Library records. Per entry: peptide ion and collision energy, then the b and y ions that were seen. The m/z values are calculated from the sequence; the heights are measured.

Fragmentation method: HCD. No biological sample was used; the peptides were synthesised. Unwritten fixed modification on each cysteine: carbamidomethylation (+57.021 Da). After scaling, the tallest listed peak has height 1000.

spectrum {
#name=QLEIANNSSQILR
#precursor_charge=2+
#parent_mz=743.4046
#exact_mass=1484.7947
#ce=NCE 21
175.119	375 "y1"
242.150	625 "b2"
288.203	375 "y2"
371.193	500 "b3"
401.287	125 "y3"
484.277	250 "b4"
555.314	125 "b5"
558.312	125 "y10 2+"
616.378	250 "y5"
703.410	250 "y6"
817.453	375 "y7"
931.496	625 "y8"
1002.533	1000 "y9"
1115.617	500 "y10"
1244.659	500 "y11"
}

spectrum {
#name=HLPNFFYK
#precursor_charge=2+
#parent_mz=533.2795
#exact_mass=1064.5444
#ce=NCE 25
147.113	30 "y1"
251.150	710 "b2"
310.176	50 "y2"
457.245	20 "y3"
464.750	10 "y7 2+"
609.314	30 "b5"
756.383	70 "b6"
815.409	1000 "y6"
919.446	30 "b7"
928.493	90 "y7"
}

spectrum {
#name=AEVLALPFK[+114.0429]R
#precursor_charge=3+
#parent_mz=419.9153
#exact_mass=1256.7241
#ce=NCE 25
175.119	30 "y1"
201.087	260 "b2"
300.155	110 "b3"
331.193	730 "y4 2+"
387.735	90 "y5 2+"
413.239	100 "b4"
417.257	70 "y2"
423.253	10 "y6 2+"
479.795	30 "y7 2+"
484.277	190 "b5"
529.329	20 "y8 2+"
564.325	160 "y3"
597.361	30 "b6"
661.378	1000 "y4"
774.462	90 "y5"
845.499	170 "y6"
958.583	20 "y7"
}

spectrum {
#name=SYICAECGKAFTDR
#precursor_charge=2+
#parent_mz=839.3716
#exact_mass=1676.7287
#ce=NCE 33
175.119	680 "y1"
251.103	1000 "b2"
290.146	77 "y2"
364.187	231 "b3"
391.194	128 "y3"
477.727	64 "y8 2+"
524.217	103 "b4"
538.262	231 "y4"
542.248	77 "y9 2+"
577.767	154 "y10 2+"
595.254	51 "b5"
609.299	410 "y5"
657.782	641 "y11 2+"
714.324	461 "y12 2+"
737.394	90 "y6"
794.416	449 "y7"
795.856	90 "y13 2+"
954.446	769 "y8"
1083.489	564 "y9"
1154.526	769 "y10"
1314.557	936 "y11"
1427.641	218 "y12"
}

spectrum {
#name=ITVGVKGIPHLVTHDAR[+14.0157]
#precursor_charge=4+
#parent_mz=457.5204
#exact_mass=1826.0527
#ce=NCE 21
215.139	140 "b2"
260.172	80 "y2"
353.861	160 "y9 3+"
356.690	10 "y6 2+"
375.199	40 "y3"
413.233	50 "y7 2+"
453.261	140 "y12 3+"
481.762	30 "y8 2+"
484.961	40 "b14 3+"
486.284	10 "y13 3+"
501.808	50 "b10 2+"
505.291	330 "y14 3+"
512.258	10 "y4"
523.303	10 "b15 3+"
530.288	140 "y9 2+"
538.314	1000 "y15 3+"
558.350	10 "b11 2+"
571.997	810 "y16 3+"
613.305	40 "y5"
615.341	40 "y11 2+"
655.414	20 "b7"
679.389	30 "y12 2+"
712.374	40 "y6"
768.498	60 "b8"
}

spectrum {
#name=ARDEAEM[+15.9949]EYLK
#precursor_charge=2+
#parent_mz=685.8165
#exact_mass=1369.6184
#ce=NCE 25
147.113	1000 "y1"
228.146	150 "b2"
260.197	670 "y2"
343.172	200 "b3"
410.169	120 "b7 2+"
423.260	430 "y3"
472.215	180 "b4"
474.690	490 "b8 2+"
543.252	80 "b5"
552.303	70 "y4"
556.222	370 "b9 2+"
612.764	120 "b10 2+"
650.298	40 "y10 2+"
672.295	400 "b6"
699.338	220 "y5"
819.330	130 "b7"
828.381	50 "y6"
899.418	120 "y7"
948.373	660 "b8"
1028.460	90 "y8"
1111.436	640 "b9"
1143.487	130 "y9"
1224.520	670 "b10"
}

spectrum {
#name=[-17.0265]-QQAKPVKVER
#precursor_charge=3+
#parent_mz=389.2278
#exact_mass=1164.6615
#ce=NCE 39
175.119	820 "y1"
240.098	340 "b2"
266.166	50 "y4 2+"
304.162	450 "y2"
311.135	50 "b3"
315.700	30 "y5 2+"
364.227	270 "y6 2+"
403.230	1000 "y3"
428.274	30 "y7 2+"
439.230	30 "b4"
531.325	880 "y4"
536.283	110 "b5"
630.393	370 "y5"
635.351	30 "b6"
727.446	580 "y6"
}

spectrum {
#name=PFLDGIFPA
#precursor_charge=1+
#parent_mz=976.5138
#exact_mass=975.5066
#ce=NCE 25
187.108	100 "y2"
245.128	120 "b2"
334.176	210 "y3"
358.213	190 "b3"
473.239	520 "b4"
530.261	280 "b5"
643.345	750 "b6"
790.413	1000 "b7"
}

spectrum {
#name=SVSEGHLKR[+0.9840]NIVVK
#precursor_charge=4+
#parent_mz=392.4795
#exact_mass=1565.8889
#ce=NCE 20
147.113	20 "y1"
187.108	90 "b2"
246.181	10 "y2"
345.250	20 "y3"
388.912	30 "y10 3+"
431.926	20 "y11 3+"
460.937	1000 "y12 3+"
485.824	20 "y8 2+"
493.960	40 "y13 3+"
572.377	20 "y5"
582.864	110 "y10 2+"
647.385	20 "y11 2+"
690.902	30 "y12 2+"
}

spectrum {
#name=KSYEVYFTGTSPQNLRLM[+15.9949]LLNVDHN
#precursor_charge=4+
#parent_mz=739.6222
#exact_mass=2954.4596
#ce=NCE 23
133.061	141 "y1"
216.134	11 "b2"
270.120	22 "y2"
385.147	22 "y3"
385.690	11 "b6 2+"
509.748	76 "b8 2+"
538.258	22 "b9 2+"
564.966	478 "y14 3+"
588.782	65 "b10 2+"
593.977	141 "y15 3+"
598.258	33 "y5"
607.309	109 "b5"
620.827	33 "y10 2+"
627.660	33 "y16 3+"
632.298	22 "b11 2+"
646.667	22 "y17 3+"
680.349	33 "y18 3+"
711.342	22 "y6"
729.372	65 "y19 3+"
734.390	98 "y12 2+"
770.372	196 "b6"
783.727	22 "y20 3+"
798.420	43 "y13 2+"
846.946	1000 "y14 2+"
890.462	207 "y15 2+"
917.440	141 "b7"
940.986	98 "y16 2+"
969.497	196 "y17 2+"
971.461	22 "y8"
1018.488	54 "b8"
1020.021	98 "y18 2+"
1075.510	43 "b9"
1084.546	33 "y9"
1263.589	43 "b11"
}